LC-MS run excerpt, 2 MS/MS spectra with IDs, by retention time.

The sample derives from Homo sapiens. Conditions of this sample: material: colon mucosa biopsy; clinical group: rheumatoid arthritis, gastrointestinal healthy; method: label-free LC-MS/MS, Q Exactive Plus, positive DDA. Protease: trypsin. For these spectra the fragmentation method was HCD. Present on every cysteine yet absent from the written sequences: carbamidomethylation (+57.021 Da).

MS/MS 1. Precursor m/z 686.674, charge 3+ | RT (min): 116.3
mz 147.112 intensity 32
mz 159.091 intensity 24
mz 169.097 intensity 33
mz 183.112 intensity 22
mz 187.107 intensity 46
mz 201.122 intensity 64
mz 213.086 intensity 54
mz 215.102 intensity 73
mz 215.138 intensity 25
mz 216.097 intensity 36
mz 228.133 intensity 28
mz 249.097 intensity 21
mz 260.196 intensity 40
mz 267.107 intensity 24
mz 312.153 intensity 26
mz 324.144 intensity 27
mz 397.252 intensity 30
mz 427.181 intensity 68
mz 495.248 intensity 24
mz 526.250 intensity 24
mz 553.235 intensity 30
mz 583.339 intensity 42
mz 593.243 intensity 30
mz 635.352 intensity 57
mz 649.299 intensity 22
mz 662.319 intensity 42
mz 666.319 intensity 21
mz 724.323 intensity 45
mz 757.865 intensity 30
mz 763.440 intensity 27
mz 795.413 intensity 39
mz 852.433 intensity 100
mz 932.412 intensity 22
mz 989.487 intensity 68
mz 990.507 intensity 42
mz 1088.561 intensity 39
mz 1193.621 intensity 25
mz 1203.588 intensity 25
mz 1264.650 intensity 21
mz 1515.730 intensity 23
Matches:
- VDINTPDVDVHGPDWHLK at M+1 [very likely]
Labelled peaks: 147.112 (y1), 159.091 (W immonium), 187.107 (a2), 213.086 (int PD), 215.102 (b2), 216.097 (int NT), 228.133 (int IN), 260.196 (y2), 312.153 (int PDV), 324.144 (int WH), 397.252 (y3), 427.181 (int PDVD), 495.248 (y8(2+)), 526.250 (b5-NH3), 583.339 (y4), 757.865 (y13(2+)), 795.413 (y6), 852.433 (y7), 989.487 (y8), 1088.561 (y9), 1203.588 (y10)

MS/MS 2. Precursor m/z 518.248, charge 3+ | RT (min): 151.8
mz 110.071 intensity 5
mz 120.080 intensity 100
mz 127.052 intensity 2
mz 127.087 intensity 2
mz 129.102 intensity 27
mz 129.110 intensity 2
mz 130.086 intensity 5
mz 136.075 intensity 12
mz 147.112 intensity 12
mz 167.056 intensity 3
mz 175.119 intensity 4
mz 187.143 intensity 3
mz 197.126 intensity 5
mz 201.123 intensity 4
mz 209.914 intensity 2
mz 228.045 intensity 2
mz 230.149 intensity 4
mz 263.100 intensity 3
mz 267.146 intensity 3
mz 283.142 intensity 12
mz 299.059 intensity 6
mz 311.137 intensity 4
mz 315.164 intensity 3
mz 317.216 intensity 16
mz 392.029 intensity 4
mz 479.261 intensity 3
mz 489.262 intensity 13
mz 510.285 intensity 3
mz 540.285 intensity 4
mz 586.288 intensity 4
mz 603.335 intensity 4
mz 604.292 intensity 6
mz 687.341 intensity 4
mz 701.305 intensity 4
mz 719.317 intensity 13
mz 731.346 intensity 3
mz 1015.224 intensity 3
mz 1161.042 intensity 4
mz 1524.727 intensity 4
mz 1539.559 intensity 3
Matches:
- TKYFFFDDGN[Deamidated]GLK [near certain]
Labelled peaks: 120.080 (F immonium), 129.102 (y1-H2O), 130.086 (y1-NH3), 136.075 (Y immonium), 147.112 (y1), 230.149 (b2), 263.100 (int FD), 283.142 (int YF-CO), 311.137 (int YF), 317.216 (y3), 489.262 (y5), 540.285 (b4), 604.292 (y6), 687.341 (b5), 701.305 (y7-H2O), 719.317 (y7)